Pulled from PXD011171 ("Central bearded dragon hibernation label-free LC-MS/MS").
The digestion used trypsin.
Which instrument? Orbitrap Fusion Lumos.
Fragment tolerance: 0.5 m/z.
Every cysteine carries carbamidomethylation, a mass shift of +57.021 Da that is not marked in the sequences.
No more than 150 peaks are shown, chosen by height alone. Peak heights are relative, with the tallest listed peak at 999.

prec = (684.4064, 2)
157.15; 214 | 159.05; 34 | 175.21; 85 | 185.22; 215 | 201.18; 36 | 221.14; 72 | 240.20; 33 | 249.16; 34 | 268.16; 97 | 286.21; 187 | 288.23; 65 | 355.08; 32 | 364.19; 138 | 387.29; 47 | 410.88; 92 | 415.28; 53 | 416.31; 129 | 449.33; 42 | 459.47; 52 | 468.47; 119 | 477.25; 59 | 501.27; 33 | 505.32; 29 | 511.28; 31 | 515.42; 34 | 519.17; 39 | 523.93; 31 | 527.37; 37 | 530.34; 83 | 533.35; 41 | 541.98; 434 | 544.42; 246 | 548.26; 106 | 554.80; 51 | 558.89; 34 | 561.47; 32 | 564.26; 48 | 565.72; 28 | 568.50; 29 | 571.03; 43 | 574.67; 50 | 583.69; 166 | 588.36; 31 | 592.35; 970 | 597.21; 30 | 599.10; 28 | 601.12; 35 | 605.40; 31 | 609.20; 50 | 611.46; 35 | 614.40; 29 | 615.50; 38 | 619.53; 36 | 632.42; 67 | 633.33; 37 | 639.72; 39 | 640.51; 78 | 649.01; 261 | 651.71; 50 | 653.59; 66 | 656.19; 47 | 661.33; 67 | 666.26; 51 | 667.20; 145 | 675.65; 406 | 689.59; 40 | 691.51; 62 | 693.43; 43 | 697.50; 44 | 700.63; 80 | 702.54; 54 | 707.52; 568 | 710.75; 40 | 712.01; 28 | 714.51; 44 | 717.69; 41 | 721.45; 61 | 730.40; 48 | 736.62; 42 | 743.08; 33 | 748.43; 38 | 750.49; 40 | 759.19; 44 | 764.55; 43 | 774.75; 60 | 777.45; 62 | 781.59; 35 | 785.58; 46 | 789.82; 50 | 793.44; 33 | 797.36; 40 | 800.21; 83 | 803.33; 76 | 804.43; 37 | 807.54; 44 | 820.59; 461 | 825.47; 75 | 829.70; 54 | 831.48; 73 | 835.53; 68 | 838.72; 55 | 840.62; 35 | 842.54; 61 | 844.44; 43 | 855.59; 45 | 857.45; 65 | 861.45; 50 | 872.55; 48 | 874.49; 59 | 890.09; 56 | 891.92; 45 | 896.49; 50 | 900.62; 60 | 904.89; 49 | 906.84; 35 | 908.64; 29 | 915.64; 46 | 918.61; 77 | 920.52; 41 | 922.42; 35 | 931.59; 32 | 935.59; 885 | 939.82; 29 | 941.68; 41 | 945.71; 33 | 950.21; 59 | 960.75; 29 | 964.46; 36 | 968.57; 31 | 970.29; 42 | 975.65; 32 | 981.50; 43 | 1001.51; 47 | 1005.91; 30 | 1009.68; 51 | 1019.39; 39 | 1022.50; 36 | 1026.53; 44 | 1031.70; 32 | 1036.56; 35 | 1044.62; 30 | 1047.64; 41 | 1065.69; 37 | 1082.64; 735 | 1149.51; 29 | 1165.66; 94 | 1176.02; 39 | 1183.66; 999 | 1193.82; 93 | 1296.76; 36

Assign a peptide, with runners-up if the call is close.
ALTFDIYKKLR
Estimated probability: 99%

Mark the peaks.
157.15 a2 or y1-H2O, 175.21 y1, 185.22 b2, 268.16 b3-H2O, 286.21 b3, 288.23 y2, 410.88 y6^2, 415.28 b4-H2O, 416.31 y3, 468.47 y7^2, 527.37 y4-NH3, 530.34 b5-H2O, 541.98 y8^2, 544.42 y4, 548.26 b5, 592.35 y9^2, 649.01 y10^2, 661.33 b6, 675.65 prec-H2O^2, 707.52 y5, 820.59 y6, 918.61 y7-NH3, 935.59 y7, 1082.64 y8, 1165.66 y9-H2O, 1183.66 y9, 1193.82 b10, 1296.76 y10

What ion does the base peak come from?
m/z 1183.66, ion y9, the last 9 residues (TFDIYKKLR), charge 1+.

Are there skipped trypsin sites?
2: after K8 and K9.